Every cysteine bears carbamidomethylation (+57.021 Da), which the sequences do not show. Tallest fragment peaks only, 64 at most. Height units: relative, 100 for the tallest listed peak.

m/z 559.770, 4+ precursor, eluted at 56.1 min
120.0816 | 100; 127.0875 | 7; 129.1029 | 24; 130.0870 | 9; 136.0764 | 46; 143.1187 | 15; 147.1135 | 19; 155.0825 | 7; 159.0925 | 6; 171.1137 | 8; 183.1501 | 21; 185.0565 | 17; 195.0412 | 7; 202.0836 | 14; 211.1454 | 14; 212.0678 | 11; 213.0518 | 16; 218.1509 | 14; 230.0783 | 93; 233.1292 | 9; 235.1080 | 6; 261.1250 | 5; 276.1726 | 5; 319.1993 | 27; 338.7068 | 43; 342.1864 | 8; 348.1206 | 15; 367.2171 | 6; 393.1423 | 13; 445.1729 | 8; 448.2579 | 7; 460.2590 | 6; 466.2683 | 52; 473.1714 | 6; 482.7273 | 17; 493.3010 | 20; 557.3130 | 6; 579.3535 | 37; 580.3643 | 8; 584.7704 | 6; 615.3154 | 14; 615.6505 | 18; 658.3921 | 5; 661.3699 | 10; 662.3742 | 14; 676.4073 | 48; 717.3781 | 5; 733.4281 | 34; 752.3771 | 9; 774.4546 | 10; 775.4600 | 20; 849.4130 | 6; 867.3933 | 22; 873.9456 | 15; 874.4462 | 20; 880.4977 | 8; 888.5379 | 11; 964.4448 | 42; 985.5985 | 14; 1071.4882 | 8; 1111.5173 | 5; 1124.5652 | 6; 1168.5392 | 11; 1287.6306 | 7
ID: DNYPPSFKYEDFGPLFTAK, 90%
Intensity explained: 71%
Cleavages seen: 13 of 18
Protein: Plasma alpha-L-fucosidase (FUCA2, Q9BTY2)
Species: Homo sapiens
Peak annotations: 120.08 = F immonium; 127.09 = int(GP-CO); 129.10 = y1-H2O; 130.09 = y1-NH3; 136.08 = Y immonium; 147.11 = y1; 155.08 = int(GP); 183.15 = int(PL-CO); 202.08 = a2; 211.15 = int(PL); 212.07 = b2-H2O; 213.05 = b2-NH3; 218.15 = y2; 230.08 = b2; 233.13 = int(YP-CO); 235.11 = int(SF); 261.13 = int(YP); 276.17 = int(FK); 319.20 = y3; 338.71 = y6^2; 367.22 = y7^2; 393.14 = b3; 448.26 = y4-H2O; 460.26 = int(PSFK); 466.27 = y4; 473.17 = b4-NH3; 557.31 = int(PPSFK); 579.35 = y5; 615.32 = y16^3; 615.65 = y16^3 iso1; 658.39 = y6-H2O; 676.41 = y6; 733.43 = y7; 873.95 = y15^2; 874.45 = y15^2 iso1; 880.50 = y8; 1124.57 = y10; 1287.63 = y11

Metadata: Source species: Homo sapiens. The peptides come from proteins digested with trypsin. Fragmented using HCD.